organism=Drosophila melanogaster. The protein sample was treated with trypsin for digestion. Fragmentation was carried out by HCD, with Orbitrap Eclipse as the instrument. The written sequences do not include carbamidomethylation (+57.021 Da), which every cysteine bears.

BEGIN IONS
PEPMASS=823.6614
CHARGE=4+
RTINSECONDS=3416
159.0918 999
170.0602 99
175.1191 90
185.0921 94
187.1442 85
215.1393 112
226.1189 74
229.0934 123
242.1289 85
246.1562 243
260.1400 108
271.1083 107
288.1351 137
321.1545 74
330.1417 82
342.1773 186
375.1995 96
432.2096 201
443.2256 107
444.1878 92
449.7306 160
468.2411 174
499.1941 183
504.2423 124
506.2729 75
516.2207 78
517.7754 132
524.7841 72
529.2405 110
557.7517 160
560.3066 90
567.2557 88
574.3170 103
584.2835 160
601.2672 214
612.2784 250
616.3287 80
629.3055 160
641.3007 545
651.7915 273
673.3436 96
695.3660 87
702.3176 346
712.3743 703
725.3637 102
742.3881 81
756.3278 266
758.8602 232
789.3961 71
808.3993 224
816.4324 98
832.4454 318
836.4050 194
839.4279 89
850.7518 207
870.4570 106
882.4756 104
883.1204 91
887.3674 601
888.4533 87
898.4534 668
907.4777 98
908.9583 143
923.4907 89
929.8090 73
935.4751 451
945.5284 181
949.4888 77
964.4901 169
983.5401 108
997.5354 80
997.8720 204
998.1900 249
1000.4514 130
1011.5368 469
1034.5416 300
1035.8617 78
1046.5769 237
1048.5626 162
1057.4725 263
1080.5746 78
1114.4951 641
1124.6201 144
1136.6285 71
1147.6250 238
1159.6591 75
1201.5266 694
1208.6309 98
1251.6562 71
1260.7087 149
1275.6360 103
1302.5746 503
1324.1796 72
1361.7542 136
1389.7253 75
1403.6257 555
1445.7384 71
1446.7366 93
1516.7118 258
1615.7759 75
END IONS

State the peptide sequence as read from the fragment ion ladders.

The precursor m/z of 823.6614 at charge 4+ translates to a neutral mass of 3290.616 Da.

The y series goes from the C-terminus, and its starting value is water plus a proton (19.018):
y1 175.1191: +156.1013 = R
y2 246.1562: +71.0371 = A
y3 375.1995: +129.0433 = E
y4 504.2423: +129.0428 = E
y5 641.3007: +137.0584 = H
y6 756.3278: +115.0271 = D
y7 887.3674: +131.0396 = M
y8 1000.4514: +113.0840 = L/I
y9 1057.4725: +57.0211 = G
y10 1114.4951: +57.0226 = G
y11 1201.5266: +87.0315 = S
y12 1302.5746: +101.0480 = T
y13 1403.6257: +101.0511 = T
y14 1516.7118: +113.0861 = L/I
y15 1615.7759: +99.0641 = V
From the final y ion to the full peptide (MH+): 1675.85 = unidentified residues

With a proton (1.007) as the starting point, the b ladder from the N-terminus reads:
b2 288.1351: +287.1278 = a gap (could be M + R, or T + W, in either order)
b4 516.2207: +228.0856 = a gap (could be M + P, or N + N, in either order)
b5 629.3055: +113.0848 = L/I
b6 742.3881: +113.0826 = L/I

The complement of y 1615.7759 lies 934.47 from b 742.3881: unidentified residues

So far the sequence reads <gap 287.1278><gap 228.0856>LL<gap 934.47>VLTTSGGLMDHEEAR, with masses in place of the unread parts. Any L could be I.

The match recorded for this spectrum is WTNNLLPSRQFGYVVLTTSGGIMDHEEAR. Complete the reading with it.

287.1278 Da is WT, whose residues add up to 287.127.
228.0856 Da is NN, whose residues add up to 228.086.
934.47 Da is PSRQFGYV, whose residues add up to 934.466.
Total: 3290.614 Da calculated, 3290.616 Da from the precursor.

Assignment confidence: 99%
Interpreted peaks: y1 175.1191; y2 246.1562; y3 375.1995; y4 504.2423; y5 641.3007; y5++ 321.1545; y6 756.3278; y7 887.3674; y7++ 444.1878; y8 1000.4514; y9 1057.4725; y9++ 529.2405; y10 1114.4951; y10++ 557.7517; y11 1201.5266; y11++ 601.2672; y12 1302.5746; y12++ 651.7915; y13 1403.6257; y13++ 702.3176; y14 1516.7118; y14++ 758.8602; y15 1615.7759; y15++ 808.3993; y23++ 1275.6360; y23+++ 850.7518; y26++ 1445.7384; y28+++ 1035.8617; b2 288.1351; b4 516.2207; b5 629.3055; b6 742.3881; b13++ 789.3961; b4-NH3 499.1941; b5-NH3 612.2784; b6-NH3 725.3637; b19-H2O++ 1080.5746; a2 260.1400; PS internal 185.0921; LT-CO internal 187.1442; LT internal 215.1393; NN internal 229.0934; TNN internal 330.1417; NNL internal 342.1773; TNNL internal 443.2256; PSRQFG internal 673.3436; immonium W 159.0918
Likely interfering peptide: GDKPTTIVREFTDNELITTLTIGNVKCVR, 4+, precursor 823.44. Ions: y7 832.4454; y8 945.5284; y9 1046.5769; y10 1159.6591; y11 1260.7087; y12 1361.7542